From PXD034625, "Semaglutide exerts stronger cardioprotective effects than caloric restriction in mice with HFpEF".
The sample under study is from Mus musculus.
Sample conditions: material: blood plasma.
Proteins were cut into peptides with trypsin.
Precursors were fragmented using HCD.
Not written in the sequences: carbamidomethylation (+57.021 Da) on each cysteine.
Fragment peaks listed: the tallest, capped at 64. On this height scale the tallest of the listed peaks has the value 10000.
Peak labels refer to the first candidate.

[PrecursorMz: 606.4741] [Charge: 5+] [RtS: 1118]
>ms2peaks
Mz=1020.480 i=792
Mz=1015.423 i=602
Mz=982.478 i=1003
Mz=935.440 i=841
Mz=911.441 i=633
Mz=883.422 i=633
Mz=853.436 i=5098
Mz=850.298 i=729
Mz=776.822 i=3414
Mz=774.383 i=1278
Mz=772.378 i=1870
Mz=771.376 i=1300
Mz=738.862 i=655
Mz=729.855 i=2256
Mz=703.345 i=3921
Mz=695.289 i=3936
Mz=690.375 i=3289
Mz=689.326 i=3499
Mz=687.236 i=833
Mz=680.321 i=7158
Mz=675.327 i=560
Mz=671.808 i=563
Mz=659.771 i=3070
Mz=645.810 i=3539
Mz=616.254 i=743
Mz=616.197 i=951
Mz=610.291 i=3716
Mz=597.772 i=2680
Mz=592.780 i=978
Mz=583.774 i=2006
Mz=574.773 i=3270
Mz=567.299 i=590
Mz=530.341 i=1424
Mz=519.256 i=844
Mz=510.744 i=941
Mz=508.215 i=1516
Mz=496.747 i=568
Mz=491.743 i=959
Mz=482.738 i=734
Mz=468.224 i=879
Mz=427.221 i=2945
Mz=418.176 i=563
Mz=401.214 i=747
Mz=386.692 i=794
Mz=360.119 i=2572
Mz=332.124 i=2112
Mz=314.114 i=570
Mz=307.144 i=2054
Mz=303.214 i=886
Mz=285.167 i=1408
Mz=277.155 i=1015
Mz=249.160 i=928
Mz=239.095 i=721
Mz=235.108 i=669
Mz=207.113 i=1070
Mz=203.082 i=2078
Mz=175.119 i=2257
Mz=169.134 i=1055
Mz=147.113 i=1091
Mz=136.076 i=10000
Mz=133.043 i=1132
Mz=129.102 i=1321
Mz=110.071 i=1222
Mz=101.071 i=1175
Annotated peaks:
y1	147.113
y2	307.144
y6	703.345
y7	774.383
y8	911.441
y10++	616.254
y11++	659.771
y12++	695.289
y13++	776.822
b2	285.167
b5	567.299
b8	883.422
b9	1020.480
b9++	510.744
b10++	574.773
b11++	610.291
b12++	645.810
b13++	689.326
b14++	738.862
y1-H2O	129.102
y3-H2O	418.176
b13-H2O++	680.321
b14-H2O++	729.855
int(YA-CO)	207.113
int(YA)	235.108
imm Q	101.071
imm H	110.071
imm C(cam)	133.043
imm Y	136.076
Candidate sequences:
1) RQPGQCVGHQAASVYASCCHAPGLECK (confidence 99%)
Elemental formula: C123H194N42O40S4; Mass error: +0.7 ppm; Share of listed intensity explained: 57%; Cleavages seen: 17 of 26; Species: Mus musculus